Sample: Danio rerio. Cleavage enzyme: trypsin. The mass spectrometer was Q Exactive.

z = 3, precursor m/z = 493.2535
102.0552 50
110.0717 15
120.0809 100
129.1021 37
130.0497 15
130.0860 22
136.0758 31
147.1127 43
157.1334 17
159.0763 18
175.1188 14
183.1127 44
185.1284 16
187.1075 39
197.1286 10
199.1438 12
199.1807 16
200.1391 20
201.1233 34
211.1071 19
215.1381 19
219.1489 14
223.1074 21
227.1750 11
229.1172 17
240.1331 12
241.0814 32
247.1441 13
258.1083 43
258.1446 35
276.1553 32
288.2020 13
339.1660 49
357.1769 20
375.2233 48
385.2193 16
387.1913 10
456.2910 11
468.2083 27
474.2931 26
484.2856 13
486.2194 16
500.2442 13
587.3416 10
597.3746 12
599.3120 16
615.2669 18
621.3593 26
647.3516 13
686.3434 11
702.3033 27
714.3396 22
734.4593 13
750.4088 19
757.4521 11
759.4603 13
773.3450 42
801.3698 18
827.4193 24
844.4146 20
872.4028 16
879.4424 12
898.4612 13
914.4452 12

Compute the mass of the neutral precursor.
With 1.00728 as the proton mass, (m/z − 1.00728) × 3 = 1476.739 Da.

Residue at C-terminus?
Lysine, symbol K.

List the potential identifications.
EVQEIEEFVVEK
Probability: 0.99
Also possible: none

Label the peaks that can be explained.
- 102.0552: a1
- 120.0809: immonium F
- 129.1021: y1-H2O
- 130.0860: y1-NH3
- 147.1127: y1
- 199.1438: internal VV
- 201.1233: a2
- 211.1071: b2-H2O
- 219.1489: internal FV-CO
- 229.1172: b2
- 247.1441: internal FV
- 258.1083: internal QE
- 258.1446: y2-H2O
- 276.1553: y2
- 339.1660: b3-H2O
- 357.1769: b3
- 375.2233: y3
- 468.2083: b4-H2O
- 474.2931: y4
- 486.2194: b4
- 621.3593: y5
- 750.4088: y6
- 879.4424: y7

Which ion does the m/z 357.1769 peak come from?
The peak at m/z 357.1769 belongs to b3, i.e. the first 3 residues (EVQ), charge 1+.